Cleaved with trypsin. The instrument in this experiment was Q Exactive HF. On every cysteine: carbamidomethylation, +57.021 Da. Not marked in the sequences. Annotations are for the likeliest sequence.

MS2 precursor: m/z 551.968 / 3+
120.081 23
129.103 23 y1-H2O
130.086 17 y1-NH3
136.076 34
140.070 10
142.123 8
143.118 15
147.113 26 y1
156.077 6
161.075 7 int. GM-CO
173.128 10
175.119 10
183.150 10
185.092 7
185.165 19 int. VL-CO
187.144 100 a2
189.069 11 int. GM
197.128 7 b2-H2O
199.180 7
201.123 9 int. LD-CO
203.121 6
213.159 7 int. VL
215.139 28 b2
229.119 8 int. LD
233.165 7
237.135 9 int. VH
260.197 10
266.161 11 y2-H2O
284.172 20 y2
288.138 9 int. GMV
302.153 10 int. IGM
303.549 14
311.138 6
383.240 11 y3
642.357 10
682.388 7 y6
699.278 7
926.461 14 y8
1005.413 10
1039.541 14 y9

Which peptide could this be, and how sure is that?
TIIGMVLDEAEVVHK (prob. 0.99)

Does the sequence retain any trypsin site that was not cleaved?
No.

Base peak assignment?
m/z 187.144 is identified as a2, representing the first 2 residues (TI), charge 1+, minus CO.